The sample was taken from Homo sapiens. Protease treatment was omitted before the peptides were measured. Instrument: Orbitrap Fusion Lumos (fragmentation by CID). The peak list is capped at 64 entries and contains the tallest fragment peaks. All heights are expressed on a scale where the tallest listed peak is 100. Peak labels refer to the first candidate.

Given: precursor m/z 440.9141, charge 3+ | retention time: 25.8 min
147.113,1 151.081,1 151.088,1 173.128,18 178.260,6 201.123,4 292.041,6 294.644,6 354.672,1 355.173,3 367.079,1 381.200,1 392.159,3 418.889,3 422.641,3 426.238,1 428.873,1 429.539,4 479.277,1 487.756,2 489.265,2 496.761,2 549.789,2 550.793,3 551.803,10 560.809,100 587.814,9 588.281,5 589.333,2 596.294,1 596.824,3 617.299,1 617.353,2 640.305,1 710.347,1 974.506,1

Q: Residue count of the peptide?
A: The peptide has 11 residues.

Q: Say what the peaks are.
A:
- 147.113: y1 +K
- 489.265: y4 +NLD
- 479.277: y8++
- 560.809: y9++ +Y
- 201.123: b2 +SI
- 587.814: b10++
- 551.803: y9-H2O++
- 173.128: a2

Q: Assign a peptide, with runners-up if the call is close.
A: {"SIYRPSKNLDK": "99%"}

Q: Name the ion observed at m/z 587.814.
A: At m/z 587.814: b10++, corresponding to the first 10 residues (SIYRPSKNLD), charge 2+.

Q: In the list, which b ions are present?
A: b2 and b10.